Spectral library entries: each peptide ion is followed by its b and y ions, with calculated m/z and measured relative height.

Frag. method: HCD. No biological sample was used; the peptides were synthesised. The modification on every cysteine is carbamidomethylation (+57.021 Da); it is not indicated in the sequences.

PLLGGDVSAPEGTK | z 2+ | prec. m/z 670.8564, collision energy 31
[
147.113 / 6 [y1]
211.144 / 100 [b2]
248.160 / 2 [y2]
305.182 / 9 [y3]
324.228 / 22 [b3]
381.250 / 6 [b4]
434.225 / 1 [y4]
438.271 / 1 [b5]
531.277 / 47 [y5]
553.298 / 10 [b6]
565.788 / 7 [y12^2]
602.314 / 11 [y6]
622.330 / 3 [y13^2]
652.366 / 5 [b7]
689.346 / 26 [y7]
739.398 / 2 [b8]
788.415 / 14 [y8]
810.436 / 3 [b9]
903.442 / 7 [y9]
960.463 / 15 [y10]
1017.485 / 67 [y11]
1036.531 / 1 [b11]
1130.569 / 62 [y12]
1243.653 / 9 [y13]
]

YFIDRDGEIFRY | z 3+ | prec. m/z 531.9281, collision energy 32
[
182.081 / 2 [y1]
243.129 / 1 [y3^2]
299.671 / 1 [y4^2]
311.139 / 10 [b2]
338.182 / 2 [y2]
424.223 / 1 [b3]
450.217 / 1 [y7^2]
485.251 / 7 [y3]
528.267 / 18 [y8^2]
585.781 / 21 [y9^2]
598.335 / 5 [y4]
642.323 / 100 [y10^2]
695.351 / 1 [b5]
706.852 / 1 [b11^2]
715.857 / 52 [y11^2]
727.377 / 1 [y5]
784.399 / 3 [y6]
810.378 / 1 [b6]
867.400 / 1 [b7]
899.426 / 2 [y7]
996.442 / 1 [b8]
]

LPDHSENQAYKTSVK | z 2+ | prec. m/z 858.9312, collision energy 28
[
147.113 / 2 [y1]
211.144 / 4 [b2]
333.213 / 19 [y3]
434.261 / 22 [y4]
463.230 / 18 [b4]
550.262 / 4 [b5]
562.356 / 19 [y5]
679.305 / 11 [b6]
692.828 / 3 [b12^2]
696.349 / 100 [y12^2]
725.419 / 11 [y6]
736.344 / 15 [b13^2]
753.863 / 35 [y13^2]
785.878 / 28 [b14^2]
802.389 / 85 [y14^2]
921.406 / 6 [b8]
992.443 / 13 [b9]
1038.558 / 6 [y9]
1155.506 / 21 [b10]
1167.600 / 6 [y10]
1254.632 / 26 [y11]
1283.601 / 12 [b11]
1506.718 / 5 [y13]
]

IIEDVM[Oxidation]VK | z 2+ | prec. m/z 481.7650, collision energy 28
[
147.113 / 11 [y1]
227.175 / 22 [b2]
246.181 / 4 [y2]
356.218 / 1 [b3]
393.217 / 7 [y3]
425.223 / 4 [y7^2]
492.285 / 12 [y4]
607.312 / 19 [y5]
736.355 / 100 [y6]
849.439 / 28 [y7]
]

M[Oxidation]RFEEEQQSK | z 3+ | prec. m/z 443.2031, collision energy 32
[
147.113 / 100 [y1]
234.145 / 75 [y2]
290.631 / 10 [b4^2]
304.144 / 32 [b2]
355.152 / 8 [b5^2]
362.203 / 38 [y3]
451.212 / 18 [b3]
490.262 / 38 [y4]
580.255 / 81 [b4]
590.783 / 8 [y9^2]
619.305 / 50 [y5]
709.297 / 54 [b5]
748.347 / 24 [y6]
838.340 / 13 [b6]
]

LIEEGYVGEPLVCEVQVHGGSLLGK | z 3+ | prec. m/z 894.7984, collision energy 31
[
147.113 / 5 [y1]
204.134 / 19 [y2]
227.175 / 55 [b2]
317.218 / 14 [y3]
356.218 / 20 [b3]
384.722 / 2 [y8^2]
430.302 / 5 [y4]
434.256 / 1 [y9^2]
485.261 / 7 [b4]
498.285 / 1 [y10^2]
517.334 / 3 [y5]
542.282 / 7 [b5]
547.819 / 2 [y11^2]
574.356 / 4 [y6]
612.341 / 1 [y12^2]
631.377 / 26 [y7]
692.356 / 11 [y13^2]
705.345 / 10 [b6]
741.890 / 15 [y14^2]
768.436 / 36 [y8]
798.432 / 5 [y15^2]
804.414 / 5 [b7]
846.959 / 100 [y16^2]
861.435 / 2 [b8]
867.505 / 15 [y9]
911.480 / 6 [y17^2]
939.991 / 40 [y18^2]
989.525 / 19 [y19^2]
995.563 / 16 [y10]
1071.057 / 4 [y20^2]
1094.632 / 11 [y11]
1099.567 / 11 [y21^2]
1164.089 / 4 [y22^2]
1223.674 / 9 [y12]
1228.610 / 5 [y23^2]
1383.705 / 33 [y13]
1482.773 / 10 [y14]
1595.857 / 3 [y15]
1692.910 / 15 [y16]
1878.974 / 2 [y18]
]